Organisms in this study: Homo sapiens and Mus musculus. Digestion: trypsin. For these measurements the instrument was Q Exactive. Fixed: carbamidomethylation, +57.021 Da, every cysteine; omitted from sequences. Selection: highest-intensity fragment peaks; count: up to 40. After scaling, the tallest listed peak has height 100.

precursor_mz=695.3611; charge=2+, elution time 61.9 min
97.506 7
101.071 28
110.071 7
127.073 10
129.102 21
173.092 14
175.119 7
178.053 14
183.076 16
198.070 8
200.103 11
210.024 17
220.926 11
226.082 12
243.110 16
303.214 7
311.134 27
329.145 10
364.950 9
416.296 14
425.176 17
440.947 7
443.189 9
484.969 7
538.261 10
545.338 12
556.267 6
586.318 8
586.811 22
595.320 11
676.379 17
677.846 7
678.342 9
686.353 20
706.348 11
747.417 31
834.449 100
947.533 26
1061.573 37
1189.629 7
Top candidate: EAQNLSAMEIRK
ID confidence: secure, 99%
Runners-up: -
PTMs: none | Formula: C57H100N18O20S | Mass error: -0.4 ppm | Matched intensity: 78% | From protein: Isoleucine--tRNA ligase, mitochondrial (IARS2, Q9NSE4) | Residues: 171-182 | Order not fixed by the main ion series: E1-A2, R11-K12
Annotation:
97.506 7 unassigned
101.071 28 Imm-Q
110.071 7 unassigned
127.073 10 unassigned
129.102 21 y1-H2O
173.092 14 a2
175.119 7 unassigned
178.053 14 unassigned
183.076 16 b2-H2O
198.070 8 unassigned
200.103 11 AQ internal
210.024 17 unassigned
220.926 11 unassigned
226.082 12 unassigned
243.110 16 QN internal
303.214 7 y2
311.134 27 b3-H2O
329.145 10 b3
364.950 9 unassigned
416.296 14 y3
425.176 17 b4-H2O
440.947 7 unassigned
443.189 9 b4
484.969 7 unassigned
538.261 10 b5-H2O
545.338 12 y4
556.267 6 b5
586.318 8 y10-H2O²⁺
586.811 22 y10-NH3²⁺
595.320 11 y10²⁺
676.379 17 y5
677.846 7 unassigned
678.342 9 unassigned
686.353 20 precursor-H2O²⁺
706.348 11 unassigned
747.417 31 y6
834.449 100 y7
947.533 26 y8
1061.573 37 y9
1189.629 7 y10